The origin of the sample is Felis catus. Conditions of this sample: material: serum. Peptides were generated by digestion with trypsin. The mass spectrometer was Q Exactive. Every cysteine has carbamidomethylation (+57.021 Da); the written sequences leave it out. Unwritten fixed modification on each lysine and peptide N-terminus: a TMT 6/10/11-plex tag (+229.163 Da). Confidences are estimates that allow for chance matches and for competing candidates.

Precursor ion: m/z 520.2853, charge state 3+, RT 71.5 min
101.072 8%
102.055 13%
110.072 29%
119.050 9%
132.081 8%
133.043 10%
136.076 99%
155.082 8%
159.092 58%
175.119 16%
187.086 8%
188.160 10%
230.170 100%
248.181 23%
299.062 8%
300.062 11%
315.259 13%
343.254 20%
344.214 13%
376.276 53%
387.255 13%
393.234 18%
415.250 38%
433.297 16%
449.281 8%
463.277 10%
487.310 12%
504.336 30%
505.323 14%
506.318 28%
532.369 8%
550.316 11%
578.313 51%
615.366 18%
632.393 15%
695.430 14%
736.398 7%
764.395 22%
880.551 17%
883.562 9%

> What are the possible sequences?
NAYWYQQK
ID confidence: firm, 99%

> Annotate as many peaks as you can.
101.072 is imm Q, 136.076 is imm Y, 159.092 is imm W, 230.170 is whole tag, 344.214 is b1, 376.276 is y1, 387.255 is a2, 415.250 is b2, 487.310 is y2-NH3, 504.336 is y2, 550.316 is a3, 578.313 is b3, 615.366 is y3-NH3, 632.393 is y3, 736.398 is a4, 764.395 is b4

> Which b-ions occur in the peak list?
b1, b2, b3 and b4.

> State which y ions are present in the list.
y1, y2 and y3.